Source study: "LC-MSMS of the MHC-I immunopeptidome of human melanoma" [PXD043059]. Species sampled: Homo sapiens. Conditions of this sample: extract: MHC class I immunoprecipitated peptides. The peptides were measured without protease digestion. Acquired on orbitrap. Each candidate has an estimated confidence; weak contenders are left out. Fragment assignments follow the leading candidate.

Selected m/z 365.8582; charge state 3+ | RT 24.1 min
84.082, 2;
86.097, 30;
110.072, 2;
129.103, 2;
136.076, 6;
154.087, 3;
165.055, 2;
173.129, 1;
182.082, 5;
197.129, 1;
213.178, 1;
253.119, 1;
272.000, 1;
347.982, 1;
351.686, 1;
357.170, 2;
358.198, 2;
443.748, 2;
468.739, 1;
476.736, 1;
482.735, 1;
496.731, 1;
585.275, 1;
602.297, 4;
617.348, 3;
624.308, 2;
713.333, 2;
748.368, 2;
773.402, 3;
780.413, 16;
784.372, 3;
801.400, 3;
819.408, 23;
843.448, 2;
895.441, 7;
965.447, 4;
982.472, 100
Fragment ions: 86.097 Imm-L/I | 136.076 Imm-Y | 173.129 a(2) | 182.082 y(1) | 253.119 y(2) | 358.198 b(6)++ | 482.735 y(8)-H2O++ | 624.308 y(5) | 780.413 y(6) | 843.448 b(7) | 895.441 y(7) | 965.447 y(8)-NH3 | 982.472 y(8)
Peptide call: LSDRSRQAY (confidence 0.99)
Elemental formula: C45H74N16O16 | Precursor error: +5.4 ppm | Share of listed intensity explained: 72% | Protein match: Phytanoyl-CoA dioxygenase domain-containing protein 1 (PHYHD1, Q5SRE7) | Position in protein: 252-260 | Taxon: Homo sapiens | Order taken from the database: S5-R6